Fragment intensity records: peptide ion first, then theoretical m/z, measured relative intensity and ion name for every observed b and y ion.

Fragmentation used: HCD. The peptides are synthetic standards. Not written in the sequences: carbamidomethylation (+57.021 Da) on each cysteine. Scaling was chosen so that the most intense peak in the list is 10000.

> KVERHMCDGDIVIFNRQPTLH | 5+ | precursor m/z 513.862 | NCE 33
m=156.077 h=8110 y1+
m=228.171 h=108 b2+
m=251.145 h=216 y6+++
m=269.161 h=944 y2+
m=352.829 h=70 b8+++
m=357.213 h=76 b3+
m=370.208 h=183 y3+
m=375.877 h=55 y9+++
m=376.214 h=167 y6++
m=391.211 h=104 b6++
m=410.178 h=181 b10+++
m=433.236 h=591 y7++
m=467.261 h=495 y4+
m=471.226 h=270 b7++
m=506.770 h=3647 y8++
m=513.314 h=107 b4+
m=528.739 h=873 b8++
m=557.250 h=411 b9++
m=563.312 h=4172 y9++
m=612.846 h=879 y10++
m=614.763 h=10000 b10++
m=639.310 h=100 y16+++
m=650.373 h=153 b5+
m=671.306 h=3179 b11++
m=720.840 h=723 b12++
m=777.382 h=117 b13++
m=781.414 h=237 b6+
m=865.464 h=270 y7+
m=1012.532 h=263 y8+
m=1228.520 h=253 b10+

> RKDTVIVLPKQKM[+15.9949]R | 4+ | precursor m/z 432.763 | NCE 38
m=175.119 h=3884 y1+
m=200.619 h=366 b3++
m=251.143 h=291 b4++
m=285.203 h=478 b2+
m=300.677 h=336 b5++
m=322.154 h=445 y2+
m=353.705 h=1290 y5++
m=357.219 h=320 b6++
m=400.230 h=4382 b3+
m=402.231 h=10000 y6++
m=406.753 h=130 b7++
m=450.249 h=1175 y3+
m=458.773 h=1735 y7++
m=501.278 h=2529 b4+
m=508.308 h=657 y8++
m=564.850 h=356 y9++
m=578.308 h=2300 y4+
m=600.346 h=3049 b5+
m=706.403 h=1064 y5+
m=713.430 h=938 b6+
m=803.456 h=2722 y6+
m=812.499 h=479 b7+
m=916.540 h=300 y7+

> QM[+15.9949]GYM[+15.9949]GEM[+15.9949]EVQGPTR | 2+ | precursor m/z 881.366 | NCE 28
m=175.119 h=1183 y1+
m=276.101 h=2568 b2+
m=373.219 h=2539 y3+
m=430.241 h=10000 y4+
m=496.186 h=889 b4+
m=558.299 h=8301 y5+
m=633.776 h=2871 y11++
m=643.221 h=925 b5+
m=657.368 h=3228 y6+
m=715.308 h=270 y12++
m=743.819 h=941 y13++
m=786.410 h=2349 y7+
m=817.336 h=2133 y14++
m=933.446 h=3423 y8+
m=1105.364 h=275 b9+
m=1119.510 h=7783 y10+
m=1266.545 h=2070 y11+
m=1429.609 h=337 y12+
m=1486.630 h=2292 y13+

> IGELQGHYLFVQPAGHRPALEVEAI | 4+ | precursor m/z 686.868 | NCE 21
m=132.102 h=3669 y1+
m=171.113 h=828 b2+
m=203.139 h=3569 y2+
m=300.155 h=692 b3+
m=413.239 h=276 b4+
m=499.287 h=252 y9++
m=506.267 h=374 b9++
m=541.298 h=286 b5+
m=579.801 h=461 b10++
m=583.302 h=307 b16+++
m=629.335 h=737 b11++
m=693.364 h=732 b12++
m=741.891 h=334 b13++
m=772.075 h=1193 b21+++
m=778.078 h=457 y21+++
m=793.936 h=457 y15++
m=805.097 h=2642 b22+++
m=815.773 h=936 y22+++
m=848.112 h=10000 b23+++
m=858.787 h=1385 y23+++
m=871.791 h=9658 b24+++
m=877.794 h=2913 y24+++
m=1157.608 h=334 b21++

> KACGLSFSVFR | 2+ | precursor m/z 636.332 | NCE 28
m=175.119 h=2819 y1+
m=200.139 h=3330 b2+
m=322.187 h=972 y2+
m=360.170 h=2064 b3+
m=417.191 h=504 b4+
m=421.256 h=441 y3+
m=508.288 h=1678 y4+
m=530.276 h=2008 b5+
m=536.766 h=1562 y9++
m=572.284 h=370 y10++
m=617.308 h=670 b6+
m=655.356 h=2249 y5+
m=742.388 h=6901 y6+
m=764.376 h=379 b7+
m=851.408 h=242 b8+
m=855.472 h=1809 y7+
m=912.494 h=5675 y8+
m=950.476 h=924 b9+
m=1072.524 h=10000 y9+
m=1097.545 h=633 b10+
m=1143.562 h=8527 y10+

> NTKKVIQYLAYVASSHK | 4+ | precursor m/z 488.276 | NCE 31
m=147.113 h=3445 y1+
m=216.098 h=875 b2+
m=229.622 h=457 y4++
m=265.140 h=1332 y5++
m=284.172 h=1389 y2+
m=314.674 h=604 y6++
m=342.724 h=142 b6++
m=371.204 h=1160 y3+
m=406.753 h=159 b7++
m=431.725 h=208 y8++
m=458.236 h=4294 y4+
m=488.285 h=7910 b8++
m=527.300 h=267 b14+++
m=529.273 h=10000 y5+
m=544.827 h=1843 b9++
m=569.798 h=234 y10++
m=580.345 h=4050 b10++
m=612.684 h=315 y16+++
m=628.341 h=2379 y6+
m=661.877 h=1591 b11++
m=684.440 h=260 b6+
m=711.411 h=292 b12++
m=791.405 h=531 y7+
m=862.442 h=428 y8+
m=975.526 h=187 y9+
m=1159.683 h=316 b10+